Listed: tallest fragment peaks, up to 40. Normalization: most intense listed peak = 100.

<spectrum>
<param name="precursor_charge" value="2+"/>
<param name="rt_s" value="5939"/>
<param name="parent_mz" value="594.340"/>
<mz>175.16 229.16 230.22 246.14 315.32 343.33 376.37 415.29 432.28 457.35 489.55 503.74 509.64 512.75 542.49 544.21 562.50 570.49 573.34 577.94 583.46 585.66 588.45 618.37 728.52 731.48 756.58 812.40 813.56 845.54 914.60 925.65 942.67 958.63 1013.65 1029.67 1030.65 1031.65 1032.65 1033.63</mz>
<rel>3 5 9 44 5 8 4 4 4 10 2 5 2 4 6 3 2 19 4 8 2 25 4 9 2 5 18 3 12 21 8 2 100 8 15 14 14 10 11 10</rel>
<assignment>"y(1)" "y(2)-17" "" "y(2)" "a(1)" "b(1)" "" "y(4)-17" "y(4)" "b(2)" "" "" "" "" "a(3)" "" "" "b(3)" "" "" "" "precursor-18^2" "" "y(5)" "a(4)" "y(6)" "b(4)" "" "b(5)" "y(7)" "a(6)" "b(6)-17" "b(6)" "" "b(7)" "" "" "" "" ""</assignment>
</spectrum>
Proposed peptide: [TMT6plex]-LNIWGEAR, 0.99
Mods: a TMT 6/10/11-plex tag on the N-terminus
Molecular formula: C51[13C]4H87N14[15N]O14
Share of listed intensity explained: 73%
Bonds covered: 7 of 7
Taxon: Homo sapiens

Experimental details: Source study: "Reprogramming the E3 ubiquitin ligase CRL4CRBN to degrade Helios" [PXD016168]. Sample species: Homo sapiens. Sample details: run type: fraction series; strain: Jurkat; material: cells; health: T-cell acute lymphoblastic leukemia cell line; time: 4 hours; tmt channels: vehicle (DMSO) x3, ALV1 1 µM, ALV2 1 µM; fraction: 18. The peptides result from digestion with trypsin. The spectra come from Orbitrap Fusion Lumos, and fragmentation was by CID. Fragment m/z values are accurate only to about 0.5.